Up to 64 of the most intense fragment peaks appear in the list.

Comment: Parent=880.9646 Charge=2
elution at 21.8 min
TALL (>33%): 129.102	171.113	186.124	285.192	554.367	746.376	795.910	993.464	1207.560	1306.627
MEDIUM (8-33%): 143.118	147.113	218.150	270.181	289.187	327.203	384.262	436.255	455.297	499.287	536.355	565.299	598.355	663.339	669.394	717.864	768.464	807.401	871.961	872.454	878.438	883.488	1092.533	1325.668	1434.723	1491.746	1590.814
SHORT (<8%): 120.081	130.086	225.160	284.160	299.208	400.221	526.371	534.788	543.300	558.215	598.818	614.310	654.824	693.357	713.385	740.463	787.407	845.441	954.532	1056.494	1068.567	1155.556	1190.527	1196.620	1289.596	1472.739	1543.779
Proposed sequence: AVVGKVDVDANQEFAAK (prob. 0.99)
Chemical formula: C77H125N21O26
Share of listed intensity explained: 95%
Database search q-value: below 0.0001
Taxon: Cellulophaga lytica
Peak annotations: 147.113 [y1], 218.150 [y2], 289.187 [y3], 436.255 [y4], 565.299 [y5], 693.357 [y6], 807.401 [y7], 878.438 [y8], 993.464 [y9], 1092.533 [y10], 1207.560 [y11], 1306.627 [y12], 1434.723 [y13], 717.864 [y13++], 1491.746 [y14], 746.376 [y14++], 1590.814 [y15], 795.910 [y15++], 845.441 [y16++], 171.113 [b2], 270.181 [b3], 327.203 [b4], 455.297 [b5], 554.367 [b6], 669.394 [b7], 768.464 [b8], 883.488 [b9], 954.532 [b10], 1068.567 [b11], 534.788 [b11++], 1196.620 [b12], 598.818 [b12++], 1325.668 [b13], 663.339 [b13++], 1472.739 [b14], 1543.779 [b15], 129.102 [y1-H2O], 130.086 [y1-NH3], 1190.527 [y11-NH3], 1289.596 [y12-NH3], 536.355 [b6-H2O], 654.824 [b13-NH3++], 143.118 [a2], 299.208 [a4], 526.371 [a6], 740.463 [a8], 871.961 [parent-H2O++], 872.454 [parent-NH3++], 186.124 [internal GK], 285.192 [internal VGK], 384.262 [internal VVGK], 400.221 [internal GKVD], 120.081 [immonium F]

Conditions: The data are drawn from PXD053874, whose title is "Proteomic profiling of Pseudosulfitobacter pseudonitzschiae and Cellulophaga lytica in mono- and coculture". Species in the dataset: Cellulophaga lytica and Pseudosulfitobacter pseudonitzschiae. Proteolysis: trypsin. The instrument in this experiment was Orbitrap Exploris 480; ions were fragmented by HCD.